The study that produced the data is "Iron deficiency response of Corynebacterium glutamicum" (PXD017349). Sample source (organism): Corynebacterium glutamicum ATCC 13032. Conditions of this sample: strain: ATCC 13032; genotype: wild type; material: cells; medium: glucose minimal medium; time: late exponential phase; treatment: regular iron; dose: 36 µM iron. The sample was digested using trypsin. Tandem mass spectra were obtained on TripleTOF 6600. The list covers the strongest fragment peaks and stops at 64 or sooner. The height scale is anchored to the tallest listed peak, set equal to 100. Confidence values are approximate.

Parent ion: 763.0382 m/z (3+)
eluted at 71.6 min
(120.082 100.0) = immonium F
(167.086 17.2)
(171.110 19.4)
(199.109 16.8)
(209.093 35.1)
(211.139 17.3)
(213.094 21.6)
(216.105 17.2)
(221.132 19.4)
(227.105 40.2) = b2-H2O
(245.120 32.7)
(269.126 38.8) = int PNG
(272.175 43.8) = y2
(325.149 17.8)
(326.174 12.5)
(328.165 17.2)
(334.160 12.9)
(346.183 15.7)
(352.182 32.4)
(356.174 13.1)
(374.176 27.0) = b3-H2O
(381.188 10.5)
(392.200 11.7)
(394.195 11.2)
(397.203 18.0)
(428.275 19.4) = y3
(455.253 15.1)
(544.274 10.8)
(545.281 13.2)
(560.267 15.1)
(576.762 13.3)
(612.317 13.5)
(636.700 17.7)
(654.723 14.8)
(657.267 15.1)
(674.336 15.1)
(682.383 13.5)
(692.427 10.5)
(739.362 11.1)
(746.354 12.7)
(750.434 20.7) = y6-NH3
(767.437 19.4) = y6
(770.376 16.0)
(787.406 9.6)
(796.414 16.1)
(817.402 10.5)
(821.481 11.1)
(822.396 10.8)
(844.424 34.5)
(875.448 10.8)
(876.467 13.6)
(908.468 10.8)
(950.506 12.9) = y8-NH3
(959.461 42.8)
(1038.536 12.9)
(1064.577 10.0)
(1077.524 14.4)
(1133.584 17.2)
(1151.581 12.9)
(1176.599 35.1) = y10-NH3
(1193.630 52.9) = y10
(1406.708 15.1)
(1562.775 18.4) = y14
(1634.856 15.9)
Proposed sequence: (+42.01)-TTFFDAPNGTPEEAPLERPR - fairly high
Mods: acetylation on the N-terminus
Molecular formula: C101H151N27O34
Precursor mass error: +0.5 ppm
Matched intensity: 34%
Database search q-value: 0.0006
From protein: Putative gluconeogenesis factor (Cgl1590, Q8NQ57)
Location: 2-21
Observed mass: 2286.093 Da
Residues the ladder does not order: T1-A6, P7-T10, P11-A14, P15-E17, P19-R20